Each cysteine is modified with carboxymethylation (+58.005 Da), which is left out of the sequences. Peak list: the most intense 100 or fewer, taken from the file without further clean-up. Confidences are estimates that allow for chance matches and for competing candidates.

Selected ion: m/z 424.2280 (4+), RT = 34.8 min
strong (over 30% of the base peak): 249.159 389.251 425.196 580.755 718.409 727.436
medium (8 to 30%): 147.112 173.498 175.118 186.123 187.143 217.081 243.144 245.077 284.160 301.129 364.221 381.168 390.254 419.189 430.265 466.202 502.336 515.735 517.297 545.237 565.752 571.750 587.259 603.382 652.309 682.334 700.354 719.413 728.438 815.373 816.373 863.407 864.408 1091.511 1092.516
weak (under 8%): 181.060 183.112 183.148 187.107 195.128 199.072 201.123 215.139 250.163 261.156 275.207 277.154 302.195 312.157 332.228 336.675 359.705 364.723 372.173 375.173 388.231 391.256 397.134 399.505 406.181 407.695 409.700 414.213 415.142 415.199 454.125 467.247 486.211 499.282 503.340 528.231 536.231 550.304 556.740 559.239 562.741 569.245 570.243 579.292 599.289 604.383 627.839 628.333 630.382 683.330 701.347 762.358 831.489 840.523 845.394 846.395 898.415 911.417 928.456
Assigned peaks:
ion	m/z
y4	389.251
y7	718.409
a2	249.159
y5	502.336
y6	603.382
y4 isotope	390.254
y7 isotope	719.413
b7	863.407
b9	1091.511
int GGK	243.144
y1	147.112
b9 isotope	1092.516
b7 isotope	864.408
y3	332.228
b6	762.358
y6 isotope	604.383
b7-H2O isotope	846.395
b7-H2O	845.394
y2	275.207
a2 isotope	250.163
int LYH	414.213
y12^2	627.839
b2	277.154
y5 isotope	503.340
y6^2	302.195
b13-H2O^2	701.347
y4 2nd isotope	391.256
int YHGQ	486.211
y11-H2O^2	550.304
y8	831.489
y4^2	195.128
y7^2	359.705
Match: YLYHGQTLDTLGGKK, probability 99%
Formula: C77H120N20O23
Theoretical neutral mass: 1692.8835 Da
Explained intensity: 39%
Bond coverage: 11 of 14
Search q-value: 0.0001
Neutral mass: 1692.883 Da

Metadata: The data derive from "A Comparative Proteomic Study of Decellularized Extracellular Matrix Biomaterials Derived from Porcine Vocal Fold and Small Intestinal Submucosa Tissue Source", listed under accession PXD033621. The specimen is from Sus scrofa. Recorded for this sample: material: small intestinal submucosa; treatment: decellularized (commercial). Peptides were produced with trypsin as the protease. Mass spectrometer: Orbitrap Fusion.